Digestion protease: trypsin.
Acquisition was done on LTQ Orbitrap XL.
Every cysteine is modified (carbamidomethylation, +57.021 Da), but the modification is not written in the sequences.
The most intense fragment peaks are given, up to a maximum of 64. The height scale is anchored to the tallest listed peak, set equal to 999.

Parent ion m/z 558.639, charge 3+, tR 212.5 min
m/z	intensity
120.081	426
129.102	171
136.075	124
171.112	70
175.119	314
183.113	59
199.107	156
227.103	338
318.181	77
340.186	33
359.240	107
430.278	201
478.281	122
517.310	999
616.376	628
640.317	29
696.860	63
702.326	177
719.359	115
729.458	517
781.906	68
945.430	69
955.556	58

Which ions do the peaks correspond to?
175.119 [y1], 359.240 [y3], 430.278 [y4], 517.310 [y5], 616.376 [y6], 729.458 [y7], 955.556 [y9], 478.281 [y9^2+], 171.112 [b2], 318.181 [b3], 719.359 [b7], 702.326 [b7-17], 199.107 [internal PE-28], 227.103 [internal PE], 340.186 [internal PEL], 120.081 [F immonium]

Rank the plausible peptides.
IGFMVGNPELVSALAR - 0.99

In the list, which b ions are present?
b2, b3 and b7.